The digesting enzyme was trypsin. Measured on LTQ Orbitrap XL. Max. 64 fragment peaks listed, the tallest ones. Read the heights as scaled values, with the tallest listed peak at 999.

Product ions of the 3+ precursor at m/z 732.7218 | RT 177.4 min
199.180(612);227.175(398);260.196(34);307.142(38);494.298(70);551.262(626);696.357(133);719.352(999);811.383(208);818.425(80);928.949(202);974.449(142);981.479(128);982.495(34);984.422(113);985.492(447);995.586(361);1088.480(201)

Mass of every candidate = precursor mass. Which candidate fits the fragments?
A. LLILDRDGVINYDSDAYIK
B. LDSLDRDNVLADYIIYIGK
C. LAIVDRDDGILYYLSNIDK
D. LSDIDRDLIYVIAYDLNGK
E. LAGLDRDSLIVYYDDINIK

Final answer: A, LLILDRDGVINYDSDAYIK.

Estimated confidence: near certain
Ions assigned:
199.18 a2
227.18 b2
260.20 y2
494.30 y4
696.36 y6
811.38 y7
928.95 y16++
974.45 y8
985.49 y17++
995.59 b9
1088.48 y9